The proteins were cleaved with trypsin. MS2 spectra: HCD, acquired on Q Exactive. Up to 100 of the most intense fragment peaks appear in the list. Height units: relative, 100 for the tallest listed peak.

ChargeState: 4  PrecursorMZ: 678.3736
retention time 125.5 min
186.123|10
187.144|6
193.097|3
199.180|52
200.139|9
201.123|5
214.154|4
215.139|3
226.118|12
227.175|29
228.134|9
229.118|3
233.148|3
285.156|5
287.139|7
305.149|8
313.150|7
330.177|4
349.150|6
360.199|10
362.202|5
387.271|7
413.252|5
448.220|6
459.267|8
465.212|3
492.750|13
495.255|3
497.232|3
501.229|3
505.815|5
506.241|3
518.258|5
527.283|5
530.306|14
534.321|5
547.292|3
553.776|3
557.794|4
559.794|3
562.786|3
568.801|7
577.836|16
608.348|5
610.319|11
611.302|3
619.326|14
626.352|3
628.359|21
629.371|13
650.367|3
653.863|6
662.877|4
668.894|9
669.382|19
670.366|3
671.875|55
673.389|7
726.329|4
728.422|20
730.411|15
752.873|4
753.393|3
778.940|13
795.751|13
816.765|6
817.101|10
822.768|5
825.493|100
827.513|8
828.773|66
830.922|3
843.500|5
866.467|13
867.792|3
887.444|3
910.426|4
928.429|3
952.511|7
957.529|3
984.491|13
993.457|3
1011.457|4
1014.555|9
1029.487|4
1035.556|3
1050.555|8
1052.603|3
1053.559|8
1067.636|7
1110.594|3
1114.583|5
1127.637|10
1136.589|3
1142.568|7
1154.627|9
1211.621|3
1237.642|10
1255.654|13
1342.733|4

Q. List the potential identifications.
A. LLVERPEDTTTLSTSGK[Carbamidomethyl]PVVAVGQR
ID confidence: 90%

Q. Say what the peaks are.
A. 360.199 y3; 459.267 y4; 530.306 y5; 629.371 y6; 825.493 y8; 413.252 y8 2+; 505.815 y9 2+; 1067.636 y10; 534.321 y10 2+; 577.836 y11 2+; 628.359 y12 2+; 1342.733 y13; 671.875 y13 2+; 728.422 y14 2+; 778.940 y15 2+; 1050.555 y20 2+; 795.751 y22 3+; 828.773 y23 3+; 866.467 y24 3+; 227.175 b2; 952.511 b8; 1053.559 b9; 527.283 b9 2+; 1255.654 b11; 662.877 y13-H2O 2+; 1035.556 b9-H2O; 1136.589 b10-H2O; 568.801 b10-H2O 2+; 1237.642 b11-H2O; 619.326 b11-H2O 2+; 199.180 a2; 187.144 internal-TL-CO; 201.123 internal-LS; 215.139 internal-TL; 228.134 internal-AVG; 229.118 internal-VE; 285.156 internal-VGQ; 330.177 internal-SGK[Carbamidomethyl]

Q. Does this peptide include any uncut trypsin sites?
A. None were missed.

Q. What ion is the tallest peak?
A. The ion at m/z 825.493 is y8, corresponding to the last 8 residues (PVVAVGQR), charge 1+.

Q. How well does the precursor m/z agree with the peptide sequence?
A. The theoretical m/z is 678.3738, which gives an error of -0.3 ppm.

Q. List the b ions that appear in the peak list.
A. b2, b8, b9 and b11.